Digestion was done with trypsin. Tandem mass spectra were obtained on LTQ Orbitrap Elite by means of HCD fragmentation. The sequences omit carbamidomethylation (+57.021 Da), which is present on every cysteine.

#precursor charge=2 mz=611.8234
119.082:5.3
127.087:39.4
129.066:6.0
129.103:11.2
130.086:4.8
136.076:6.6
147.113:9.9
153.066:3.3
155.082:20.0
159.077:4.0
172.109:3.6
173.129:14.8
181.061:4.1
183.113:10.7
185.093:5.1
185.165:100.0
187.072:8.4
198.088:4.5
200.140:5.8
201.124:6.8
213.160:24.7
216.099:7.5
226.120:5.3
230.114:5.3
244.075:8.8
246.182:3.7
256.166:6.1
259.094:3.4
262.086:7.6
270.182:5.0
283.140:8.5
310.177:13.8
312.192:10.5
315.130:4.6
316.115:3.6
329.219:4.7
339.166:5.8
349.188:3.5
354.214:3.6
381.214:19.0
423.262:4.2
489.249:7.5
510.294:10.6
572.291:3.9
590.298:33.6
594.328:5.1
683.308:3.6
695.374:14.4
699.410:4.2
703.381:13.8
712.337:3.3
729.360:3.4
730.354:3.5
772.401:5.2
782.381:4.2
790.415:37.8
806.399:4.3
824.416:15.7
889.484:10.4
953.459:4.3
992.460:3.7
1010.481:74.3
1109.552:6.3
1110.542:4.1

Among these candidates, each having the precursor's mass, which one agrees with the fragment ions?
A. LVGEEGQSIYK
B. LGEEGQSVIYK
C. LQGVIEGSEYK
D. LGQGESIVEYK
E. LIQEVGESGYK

The answer is LVGEEGQSIYK, option A. Matched b and y fragment ions: 11 for A, 4 for B, 3 for C, 3 for D and 3 for E.

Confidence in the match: very strong
Annotation:
- 129.103: y1-H2O+
- 130.086: y1-NH3+
- 136.076: imm(Y)
- 147.113: y1+
- 159.077: internal GE-CO
- 173.129: internal SI-CO
- 183.113: internal SI-H2O
- 185.165: a2+
- 187.072: internal GE
- 198.088: internal QS-H2O
- 201.124: internal SI
- 213.160: b2+
- 216.099: internal QS
- 259.094: internal EE
- 270.182: b3+
- 310.177: y2+
- 315.130: internal EGQ
- 316.115: internal GEE
- 381.214: b4-H2O+
- 423.262: y3+
- 510.294: y4+
- 695.374: y6+
- 806.399: y7-H2O+
- 824.416: y7+
- 953.459: y8+
- 1010.481: y9+
- 1109.552: y10+